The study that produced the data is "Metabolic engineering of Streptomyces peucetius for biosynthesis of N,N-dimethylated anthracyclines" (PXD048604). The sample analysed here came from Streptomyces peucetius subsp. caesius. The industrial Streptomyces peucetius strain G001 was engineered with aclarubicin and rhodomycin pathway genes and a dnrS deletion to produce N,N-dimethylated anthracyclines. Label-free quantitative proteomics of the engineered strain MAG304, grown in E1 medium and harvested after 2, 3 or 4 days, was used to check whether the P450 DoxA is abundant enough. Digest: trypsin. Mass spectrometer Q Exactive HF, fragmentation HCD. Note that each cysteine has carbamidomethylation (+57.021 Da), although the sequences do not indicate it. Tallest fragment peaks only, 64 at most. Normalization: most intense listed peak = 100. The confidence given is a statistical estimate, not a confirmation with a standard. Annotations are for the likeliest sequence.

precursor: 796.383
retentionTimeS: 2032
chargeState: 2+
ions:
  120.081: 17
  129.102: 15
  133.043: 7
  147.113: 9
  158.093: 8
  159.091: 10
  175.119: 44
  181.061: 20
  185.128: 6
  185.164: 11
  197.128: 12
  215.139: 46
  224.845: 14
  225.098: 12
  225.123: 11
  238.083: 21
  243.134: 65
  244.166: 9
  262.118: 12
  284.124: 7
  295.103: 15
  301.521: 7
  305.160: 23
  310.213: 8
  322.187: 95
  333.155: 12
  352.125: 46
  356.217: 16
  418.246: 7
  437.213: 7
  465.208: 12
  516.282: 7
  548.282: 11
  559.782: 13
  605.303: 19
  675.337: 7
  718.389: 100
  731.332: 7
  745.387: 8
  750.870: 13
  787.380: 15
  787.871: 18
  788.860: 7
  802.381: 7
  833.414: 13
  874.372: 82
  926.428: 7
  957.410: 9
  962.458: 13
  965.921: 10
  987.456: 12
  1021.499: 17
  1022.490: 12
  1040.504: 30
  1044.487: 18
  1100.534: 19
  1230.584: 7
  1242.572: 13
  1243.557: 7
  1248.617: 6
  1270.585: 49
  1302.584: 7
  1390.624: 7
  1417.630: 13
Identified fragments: 175.12 -> y1; 322.19 -> y2; 548.28 -> y4; 605.30 -> y5; 718.39 -> y6; 833.41 -> y7; 962.46 -> y8; 559.78 -> y9++; 185.13 -> b2; 874.37 -> b7; 987.46 -> b8; 1044.49 -> b9; 1417.63 -> b12; 158.09 -> y1-NH3; 305.16 -> y2-NH3; 1230.58 -> y10-NH3; 731.33 -> y12-NH3++; 787.38 -> precursor-H2O++; 787.87 -> precursor-NH3++; 284.12 -> internal GPE; 120.08 -> immonium F; 133.04 -> immonium C(cam)
Matches:
1. LACEREDLGPEFR, almost certain
Modified residues: only the fixed ones
Calculated mass: 1590.7460 Da
Protein match: UTP--glucose-1-phosphate uridylyltransferase (galU, A0ABY6I6N6)
Observed mass: 1590.751 Da
Order not fixed by the main ion series: L1-A2, C3-E4, P10-E11